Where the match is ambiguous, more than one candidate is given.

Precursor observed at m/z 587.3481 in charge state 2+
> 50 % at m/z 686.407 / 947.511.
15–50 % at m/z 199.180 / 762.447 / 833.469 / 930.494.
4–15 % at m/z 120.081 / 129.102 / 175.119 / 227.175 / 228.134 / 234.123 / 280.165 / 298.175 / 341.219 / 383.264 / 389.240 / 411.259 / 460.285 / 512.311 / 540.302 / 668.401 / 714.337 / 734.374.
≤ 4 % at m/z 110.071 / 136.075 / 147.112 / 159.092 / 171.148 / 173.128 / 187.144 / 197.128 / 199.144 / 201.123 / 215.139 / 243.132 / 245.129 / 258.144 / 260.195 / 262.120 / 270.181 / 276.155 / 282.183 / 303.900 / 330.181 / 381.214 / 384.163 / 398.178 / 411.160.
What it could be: {"LLNFPSLLEK": 0.99}
Molecular formula: C56H92N12O15
Error: +1.0 ppm
Intensity explained: 80%
Backbone bonds with an ion: 6 of 9
Source protein: ArsA/GET3 Anion-transporting ATPase-like domain-containing protein (PPAR00522_LOCUS7764, A0A7S0UTW4)
Position in protein: 150-159
Neutral mass: 1172.682 Da
Residues whose order the peaks leave open: P5-L7
Annotated peaks:
ion	m/z
immonium F	120.081
y1-H2O	129.102
y1	147.112
internal SL-CO	173.128
a2	199.180
internal SL	201.123
internal LE-CO	215.139
b2	227.175
internal LN	228.134
internal NF-CO	234.123
internal LE	243.132
internal FP	245.129
y2-H2O	258.144
internal NF	262.120
y2	276.155
internal PSL-H2O	280.165
internal PSL	298.175
b3	341.219
y3	389.240
internal PSLL	411.259
internal PSLLE	540.302
y6-H2O	668.401
y6	686.407
y7	833.469
y8-NH3	930.494
y8	947.511

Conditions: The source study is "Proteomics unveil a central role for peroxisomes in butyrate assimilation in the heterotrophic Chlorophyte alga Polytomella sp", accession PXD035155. The biological source of the sample is Polytomella sp. SAG 198.80. Sample details: strain: SAG 198.80; material: cells; medium: HBP medium with butyrate (1 gC/L); time: exponential growth phase. Enzymatic digestion was performed using trypsin. Acquired on Q Exactive HF.